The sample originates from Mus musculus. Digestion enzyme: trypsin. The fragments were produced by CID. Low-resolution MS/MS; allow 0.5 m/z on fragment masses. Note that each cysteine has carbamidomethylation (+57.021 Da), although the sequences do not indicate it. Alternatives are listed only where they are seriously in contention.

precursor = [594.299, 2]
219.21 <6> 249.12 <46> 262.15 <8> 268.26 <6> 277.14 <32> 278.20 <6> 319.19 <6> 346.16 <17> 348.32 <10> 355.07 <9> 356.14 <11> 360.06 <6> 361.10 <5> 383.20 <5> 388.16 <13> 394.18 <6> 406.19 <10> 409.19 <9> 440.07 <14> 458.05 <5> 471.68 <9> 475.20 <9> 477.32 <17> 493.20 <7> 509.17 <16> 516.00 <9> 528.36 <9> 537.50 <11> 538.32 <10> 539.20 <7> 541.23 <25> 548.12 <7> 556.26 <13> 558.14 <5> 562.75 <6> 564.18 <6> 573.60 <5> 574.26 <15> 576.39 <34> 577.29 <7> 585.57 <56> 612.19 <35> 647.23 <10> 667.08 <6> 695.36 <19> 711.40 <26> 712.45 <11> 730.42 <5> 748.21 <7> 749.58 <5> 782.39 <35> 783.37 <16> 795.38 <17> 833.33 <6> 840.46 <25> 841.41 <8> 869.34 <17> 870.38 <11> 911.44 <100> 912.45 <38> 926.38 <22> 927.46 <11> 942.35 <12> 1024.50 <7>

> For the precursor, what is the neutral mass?
A neutral mass of 1186.583 Da follows from (m/z − 1.00728) × 2.

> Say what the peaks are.
249.12 = a2, 268.26 = y2, 277.14 = b2, 348.32 = b3, 356.14 = y7^2, 383.20 = y3, 440.07 = y4, 477.32 = b4, 541.23 = y5, 558.14 = b5-H2O, 576.39 = b5, 577.29 = b5+i, 585.57 = precursor-H2O^2, 612.19 = y6, 647.23 = b6, 711.40 = y7, 712.45 = y7+i, 730.42 = b7-H2O, 748.21 = b7, 840.46 = y8, 841.41 = y8+i, 911.44 = y9, 912.45 = y9+i, 1024.50 = y10

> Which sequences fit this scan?
YLAEVATGDDK[Label:13C(6)]
Chance of being right: 99%